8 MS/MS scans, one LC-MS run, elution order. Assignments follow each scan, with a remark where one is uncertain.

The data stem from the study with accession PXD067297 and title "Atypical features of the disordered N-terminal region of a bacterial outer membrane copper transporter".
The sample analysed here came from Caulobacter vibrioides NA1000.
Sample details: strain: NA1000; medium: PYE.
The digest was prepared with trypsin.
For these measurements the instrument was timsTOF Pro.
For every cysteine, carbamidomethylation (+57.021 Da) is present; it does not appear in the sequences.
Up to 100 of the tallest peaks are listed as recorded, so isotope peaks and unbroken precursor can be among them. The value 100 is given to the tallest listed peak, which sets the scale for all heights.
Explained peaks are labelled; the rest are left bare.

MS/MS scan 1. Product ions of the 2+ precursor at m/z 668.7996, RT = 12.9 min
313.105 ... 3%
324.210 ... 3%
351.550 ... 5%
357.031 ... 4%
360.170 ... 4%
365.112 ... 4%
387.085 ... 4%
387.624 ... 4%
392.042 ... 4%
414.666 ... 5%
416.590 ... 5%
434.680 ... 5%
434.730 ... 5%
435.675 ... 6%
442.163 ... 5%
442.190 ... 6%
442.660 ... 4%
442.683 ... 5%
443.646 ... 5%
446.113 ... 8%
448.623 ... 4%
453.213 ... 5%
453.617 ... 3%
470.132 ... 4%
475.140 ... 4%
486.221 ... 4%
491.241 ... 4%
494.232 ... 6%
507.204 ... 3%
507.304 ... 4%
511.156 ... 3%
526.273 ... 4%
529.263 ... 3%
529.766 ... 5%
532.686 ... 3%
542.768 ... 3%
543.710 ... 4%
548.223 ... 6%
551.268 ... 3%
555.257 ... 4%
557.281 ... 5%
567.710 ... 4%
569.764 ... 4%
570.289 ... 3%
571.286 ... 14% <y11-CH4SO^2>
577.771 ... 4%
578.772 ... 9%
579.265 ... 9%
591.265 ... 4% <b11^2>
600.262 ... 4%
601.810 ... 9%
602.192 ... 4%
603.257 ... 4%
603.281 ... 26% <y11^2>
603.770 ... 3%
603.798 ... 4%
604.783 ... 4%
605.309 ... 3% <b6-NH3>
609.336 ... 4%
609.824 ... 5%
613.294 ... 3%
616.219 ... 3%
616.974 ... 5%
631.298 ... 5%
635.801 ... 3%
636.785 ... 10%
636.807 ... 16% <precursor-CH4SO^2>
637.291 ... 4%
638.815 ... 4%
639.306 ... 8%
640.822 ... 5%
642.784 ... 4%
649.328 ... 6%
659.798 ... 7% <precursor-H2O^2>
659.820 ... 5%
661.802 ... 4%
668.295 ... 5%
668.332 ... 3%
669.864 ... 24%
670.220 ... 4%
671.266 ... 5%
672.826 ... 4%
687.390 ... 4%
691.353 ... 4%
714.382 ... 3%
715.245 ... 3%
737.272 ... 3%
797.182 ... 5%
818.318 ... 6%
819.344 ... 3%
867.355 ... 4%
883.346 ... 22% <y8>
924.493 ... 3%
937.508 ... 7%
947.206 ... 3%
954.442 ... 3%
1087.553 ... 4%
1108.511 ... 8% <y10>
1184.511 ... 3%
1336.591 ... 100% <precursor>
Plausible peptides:
1. MPPKPAM[Oxidation]SGMHH: 55%
2. MPPKPAMSGM[Oxidation]HH: 35%
Taxon: Caulobacter vibrioides

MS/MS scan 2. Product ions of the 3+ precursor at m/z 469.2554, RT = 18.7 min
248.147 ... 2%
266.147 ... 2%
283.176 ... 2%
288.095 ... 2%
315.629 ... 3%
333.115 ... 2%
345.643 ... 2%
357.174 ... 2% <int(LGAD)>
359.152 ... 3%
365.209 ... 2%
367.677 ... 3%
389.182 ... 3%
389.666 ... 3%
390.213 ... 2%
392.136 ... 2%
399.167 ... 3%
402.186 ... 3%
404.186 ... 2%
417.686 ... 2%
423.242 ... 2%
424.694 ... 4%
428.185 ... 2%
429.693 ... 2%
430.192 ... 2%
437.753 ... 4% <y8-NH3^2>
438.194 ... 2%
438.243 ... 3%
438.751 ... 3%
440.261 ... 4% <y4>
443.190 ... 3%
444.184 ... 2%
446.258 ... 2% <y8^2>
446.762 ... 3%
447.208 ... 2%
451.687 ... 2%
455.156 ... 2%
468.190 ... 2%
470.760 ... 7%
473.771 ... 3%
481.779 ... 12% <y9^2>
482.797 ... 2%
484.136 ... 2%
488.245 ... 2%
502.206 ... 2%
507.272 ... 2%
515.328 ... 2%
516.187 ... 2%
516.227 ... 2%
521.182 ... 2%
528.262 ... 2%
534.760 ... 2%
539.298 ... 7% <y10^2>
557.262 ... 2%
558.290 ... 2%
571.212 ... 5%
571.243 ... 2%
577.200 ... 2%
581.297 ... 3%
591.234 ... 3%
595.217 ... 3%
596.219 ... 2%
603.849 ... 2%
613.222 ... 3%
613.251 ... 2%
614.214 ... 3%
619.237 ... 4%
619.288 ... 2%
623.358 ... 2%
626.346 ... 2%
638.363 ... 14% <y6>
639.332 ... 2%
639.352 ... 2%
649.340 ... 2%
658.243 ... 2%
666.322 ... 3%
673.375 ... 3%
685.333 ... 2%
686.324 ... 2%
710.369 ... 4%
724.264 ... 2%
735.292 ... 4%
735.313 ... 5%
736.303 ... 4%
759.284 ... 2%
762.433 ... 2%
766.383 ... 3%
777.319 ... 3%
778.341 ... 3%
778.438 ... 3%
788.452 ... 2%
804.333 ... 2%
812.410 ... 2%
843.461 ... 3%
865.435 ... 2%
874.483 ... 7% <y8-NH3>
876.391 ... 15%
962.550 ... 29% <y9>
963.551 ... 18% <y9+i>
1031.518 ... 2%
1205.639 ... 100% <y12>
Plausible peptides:
1. SLGADAPRPTPPAR: 90%
Mods: none | Theoretical neutral mass: 1404.7474 Da | Explained intensity: 46% | Taxon: Caulobacter vibrioides | Stretches of unproven order: S1-L2, G3-A4, P7-R8, P9-T10, P11-R14

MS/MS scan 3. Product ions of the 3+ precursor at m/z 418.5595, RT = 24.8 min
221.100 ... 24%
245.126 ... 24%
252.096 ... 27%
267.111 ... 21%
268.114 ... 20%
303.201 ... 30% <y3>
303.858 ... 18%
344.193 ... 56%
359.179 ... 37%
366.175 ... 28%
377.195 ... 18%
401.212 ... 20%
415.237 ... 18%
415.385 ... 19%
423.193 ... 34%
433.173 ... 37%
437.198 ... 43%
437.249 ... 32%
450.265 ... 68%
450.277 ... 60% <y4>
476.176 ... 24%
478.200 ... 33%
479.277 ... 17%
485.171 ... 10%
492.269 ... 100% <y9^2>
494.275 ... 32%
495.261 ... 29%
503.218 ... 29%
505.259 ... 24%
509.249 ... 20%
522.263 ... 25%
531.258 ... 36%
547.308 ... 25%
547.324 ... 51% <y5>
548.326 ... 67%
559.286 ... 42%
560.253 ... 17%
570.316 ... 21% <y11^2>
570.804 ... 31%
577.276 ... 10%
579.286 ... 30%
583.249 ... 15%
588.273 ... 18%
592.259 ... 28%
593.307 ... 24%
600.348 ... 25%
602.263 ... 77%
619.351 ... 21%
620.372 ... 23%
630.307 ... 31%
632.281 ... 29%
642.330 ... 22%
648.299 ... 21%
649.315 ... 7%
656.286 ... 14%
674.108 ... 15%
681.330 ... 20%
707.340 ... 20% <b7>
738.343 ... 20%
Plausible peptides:
1. NGVEHVAPFVGK: 90%
Mods: none | Theoretical neutral mass: 1252.6564 Da | Explained intensity: 16% | Taxon: Caulobacter vibrioides | Stretches of unproven order: G2-V3, E4-A7, V10-K12

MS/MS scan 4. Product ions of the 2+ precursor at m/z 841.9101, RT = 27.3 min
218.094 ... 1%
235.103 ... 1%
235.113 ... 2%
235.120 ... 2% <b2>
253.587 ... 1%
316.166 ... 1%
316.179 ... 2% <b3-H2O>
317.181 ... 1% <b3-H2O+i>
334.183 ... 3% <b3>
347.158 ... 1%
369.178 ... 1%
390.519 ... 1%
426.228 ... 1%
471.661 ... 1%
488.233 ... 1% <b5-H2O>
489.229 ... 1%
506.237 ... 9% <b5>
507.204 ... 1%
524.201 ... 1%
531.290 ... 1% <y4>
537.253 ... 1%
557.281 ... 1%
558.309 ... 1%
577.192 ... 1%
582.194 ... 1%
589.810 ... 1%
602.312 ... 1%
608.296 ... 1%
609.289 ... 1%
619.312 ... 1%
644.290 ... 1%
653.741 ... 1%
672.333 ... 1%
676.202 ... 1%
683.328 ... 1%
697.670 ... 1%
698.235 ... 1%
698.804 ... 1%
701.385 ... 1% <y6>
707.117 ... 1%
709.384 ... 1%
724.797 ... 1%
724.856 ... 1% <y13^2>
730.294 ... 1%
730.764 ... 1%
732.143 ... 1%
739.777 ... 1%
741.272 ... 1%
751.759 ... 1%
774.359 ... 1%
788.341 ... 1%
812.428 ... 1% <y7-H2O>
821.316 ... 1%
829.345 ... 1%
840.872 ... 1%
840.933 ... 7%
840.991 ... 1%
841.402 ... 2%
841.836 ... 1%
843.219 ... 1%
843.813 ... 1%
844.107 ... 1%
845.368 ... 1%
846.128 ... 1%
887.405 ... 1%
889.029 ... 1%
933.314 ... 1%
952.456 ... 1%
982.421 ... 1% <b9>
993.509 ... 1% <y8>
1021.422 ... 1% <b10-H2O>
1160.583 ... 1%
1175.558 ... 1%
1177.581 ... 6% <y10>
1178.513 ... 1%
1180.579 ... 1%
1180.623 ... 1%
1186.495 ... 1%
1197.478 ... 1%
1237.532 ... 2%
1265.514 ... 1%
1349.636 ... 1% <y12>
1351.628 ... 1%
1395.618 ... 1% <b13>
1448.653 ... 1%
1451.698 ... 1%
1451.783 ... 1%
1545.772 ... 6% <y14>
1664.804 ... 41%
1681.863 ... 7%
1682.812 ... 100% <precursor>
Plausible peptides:
1. HPVGDPSYEGLNEIR: 90%
Mods: none | Theoretical neutral mass: 1681.8060 Da | Explained intensity: 56% | Taxon: Caulobacter vibrioides | Stretches of unproven order: G4-D5, P6-S7, Y8-E9, G10-L11, N12-E13, I14-R15

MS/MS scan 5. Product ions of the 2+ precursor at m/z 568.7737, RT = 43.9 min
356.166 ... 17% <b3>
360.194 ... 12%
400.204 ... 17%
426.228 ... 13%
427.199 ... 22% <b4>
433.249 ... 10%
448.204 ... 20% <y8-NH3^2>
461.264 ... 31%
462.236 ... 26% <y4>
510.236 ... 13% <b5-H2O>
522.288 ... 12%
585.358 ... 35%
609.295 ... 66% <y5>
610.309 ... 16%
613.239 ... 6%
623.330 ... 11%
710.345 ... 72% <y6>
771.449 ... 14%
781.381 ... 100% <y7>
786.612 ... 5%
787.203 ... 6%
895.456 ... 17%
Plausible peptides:
1. [Gln->pyro-Glu]-QLMATFESAR: 90%
Mods: cyclisation to pyroglutamate on the N-terminus | Theoretical neutral mass: 1135.5332 Da | Explained intensity: 62% | Taxon: Caulobacter vibrioides | Stretches of unproven order: Q1-M3, E7-R10

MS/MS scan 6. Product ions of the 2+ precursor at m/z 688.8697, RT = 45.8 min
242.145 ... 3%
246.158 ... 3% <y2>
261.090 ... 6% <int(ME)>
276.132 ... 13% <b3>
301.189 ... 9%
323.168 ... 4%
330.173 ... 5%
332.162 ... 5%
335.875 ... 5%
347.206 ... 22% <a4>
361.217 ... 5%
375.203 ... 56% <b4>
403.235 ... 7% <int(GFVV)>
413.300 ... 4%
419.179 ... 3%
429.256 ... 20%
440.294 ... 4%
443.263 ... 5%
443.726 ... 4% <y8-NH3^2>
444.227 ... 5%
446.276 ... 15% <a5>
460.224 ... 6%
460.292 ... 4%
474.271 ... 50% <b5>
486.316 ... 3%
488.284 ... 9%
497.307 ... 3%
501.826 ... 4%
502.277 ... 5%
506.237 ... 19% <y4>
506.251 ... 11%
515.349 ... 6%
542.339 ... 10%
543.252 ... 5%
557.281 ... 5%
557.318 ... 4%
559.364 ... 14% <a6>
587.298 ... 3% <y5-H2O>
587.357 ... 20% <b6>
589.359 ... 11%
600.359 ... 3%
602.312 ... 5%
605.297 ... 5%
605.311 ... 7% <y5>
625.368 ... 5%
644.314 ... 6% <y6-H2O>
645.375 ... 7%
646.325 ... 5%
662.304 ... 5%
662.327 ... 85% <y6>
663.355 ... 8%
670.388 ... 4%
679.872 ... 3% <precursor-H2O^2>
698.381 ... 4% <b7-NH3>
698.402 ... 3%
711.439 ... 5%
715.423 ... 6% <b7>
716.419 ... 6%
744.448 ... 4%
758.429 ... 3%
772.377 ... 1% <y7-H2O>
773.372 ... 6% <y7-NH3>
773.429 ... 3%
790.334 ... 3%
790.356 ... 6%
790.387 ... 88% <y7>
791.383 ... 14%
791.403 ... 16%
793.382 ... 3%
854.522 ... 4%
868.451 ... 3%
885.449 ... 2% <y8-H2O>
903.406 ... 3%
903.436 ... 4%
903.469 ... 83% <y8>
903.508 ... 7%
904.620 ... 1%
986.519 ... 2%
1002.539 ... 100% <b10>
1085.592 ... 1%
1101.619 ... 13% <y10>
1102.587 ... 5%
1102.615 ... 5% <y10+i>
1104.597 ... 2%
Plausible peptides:
1. AGFVVLQGVMEAR: 99%
Mods: none | Theoretical neutral mass: 1375.7282 Da | Explained intensity: 67% | Taxon: Caulobacter vibrioides | Stretches of unproven order: A1-F3, A12-R13

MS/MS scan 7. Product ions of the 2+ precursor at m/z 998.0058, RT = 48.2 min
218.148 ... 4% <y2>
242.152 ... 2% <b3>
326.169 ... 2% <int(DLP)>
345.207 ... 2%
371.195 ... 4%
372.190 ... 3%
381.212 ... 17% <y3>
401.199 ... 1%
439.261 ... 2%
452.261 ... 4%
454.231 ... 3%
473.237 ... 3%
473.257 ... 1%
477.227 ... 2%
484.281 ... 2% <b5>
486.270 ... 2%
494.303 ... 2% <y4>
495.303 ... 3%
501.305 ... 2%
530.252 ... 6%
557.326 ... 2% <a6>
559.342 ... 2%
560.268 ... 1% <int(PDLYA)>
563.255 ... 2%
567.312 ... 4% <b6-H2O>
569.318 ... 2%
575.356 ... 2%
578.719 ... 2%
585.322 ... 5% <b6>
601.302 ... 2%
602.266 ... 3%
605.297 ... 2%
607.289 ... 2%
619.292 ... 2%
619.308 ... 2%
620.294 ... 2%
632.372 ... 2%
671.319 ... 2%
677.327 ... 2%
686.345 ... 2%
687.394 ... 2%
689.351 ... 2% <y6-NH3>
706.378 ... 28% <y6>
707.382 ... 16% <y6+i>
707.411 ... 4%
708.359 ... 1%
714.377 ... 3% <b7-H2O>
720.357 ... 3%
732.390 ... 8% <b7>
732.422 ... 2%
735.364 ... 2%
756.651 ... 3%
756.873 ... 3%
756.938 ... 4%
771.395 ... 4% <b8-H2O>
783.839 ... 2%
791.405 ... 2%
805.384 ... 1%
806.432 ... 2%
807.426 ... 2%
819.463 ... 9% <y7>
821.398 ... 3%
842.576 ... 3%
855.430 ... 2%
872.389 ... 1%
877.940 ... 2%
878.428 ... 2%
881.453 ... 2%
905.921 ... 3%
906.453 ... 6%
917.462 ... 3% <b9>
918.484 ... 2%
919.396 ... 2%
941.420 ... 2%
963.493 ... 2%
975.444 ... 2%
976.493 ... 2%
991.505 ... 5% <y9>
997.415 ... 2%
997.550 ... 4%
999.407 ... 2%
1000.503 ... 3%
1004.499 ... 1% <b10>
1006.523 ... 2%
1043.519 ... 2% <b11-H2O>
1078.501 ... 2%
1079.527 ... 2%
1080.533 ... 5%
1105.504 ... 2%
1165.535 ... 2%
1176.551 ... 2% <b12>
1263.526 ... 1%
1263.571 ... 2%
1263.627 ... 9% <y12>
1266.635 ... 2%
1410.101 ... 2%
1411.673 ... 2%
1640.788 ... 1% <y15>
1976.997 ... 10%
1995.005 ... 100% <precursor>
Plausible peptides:
1. ALGLETFGQSGDLPDLYAK: 99%
Mods: none | Theoretical neutral mass: 1993.9997 Da | Explained intensity: 56% | Taxon: Caulobacter vibrioides | Stretches of unproven order: A1-G3, G8-Q9, G11-D12, P14-D15, A18-K19

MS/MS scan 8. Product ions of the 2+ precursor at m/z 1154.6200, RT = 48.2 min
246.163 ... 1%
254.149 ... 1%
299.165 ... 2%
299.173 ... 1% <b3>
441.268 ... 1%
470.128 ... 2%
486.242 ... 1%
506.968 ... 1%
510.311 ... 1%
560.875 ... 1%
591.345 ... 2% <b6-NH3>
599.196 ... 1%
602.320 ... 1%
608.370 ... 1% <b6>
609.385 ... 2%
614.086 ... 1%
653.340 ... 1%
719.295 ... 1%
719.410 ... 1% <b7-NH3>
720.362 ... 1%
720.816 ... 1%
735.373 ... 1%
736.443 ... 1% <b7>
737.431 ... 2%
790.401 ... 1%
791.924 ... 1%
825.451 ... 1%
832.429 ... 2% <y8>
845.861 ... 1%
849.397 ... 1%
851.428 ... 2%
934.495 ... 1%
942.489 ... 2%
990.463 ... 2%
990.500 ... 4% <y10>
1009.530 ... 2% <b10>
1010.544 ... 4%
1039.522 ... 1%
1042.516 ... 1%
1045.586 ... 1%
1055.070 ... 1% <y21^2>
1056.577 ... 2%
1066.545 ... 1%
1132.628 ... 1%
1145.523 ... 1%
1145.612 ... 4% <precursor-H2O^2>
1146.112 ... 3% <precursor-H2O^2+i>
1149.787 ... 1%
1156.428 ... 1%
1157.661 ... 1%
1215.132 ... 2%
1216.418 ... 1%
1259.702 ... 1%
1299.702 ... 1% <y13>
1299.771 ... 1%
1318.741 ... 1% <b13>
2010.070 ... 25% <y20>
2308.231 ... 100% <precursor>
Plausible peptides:
1. QAVPLVQSDAPLVGTGMEAVVAR: 90%
Mods: none | Theoretical neutral mass: 2307.2257 Da | Explained intensity: 75% | Taxon: Caulobacter vibrioides | Stretches of unproven order: Q1-A2, P4-V6, S8-A10, P11-V13, G14-T15, G16-R23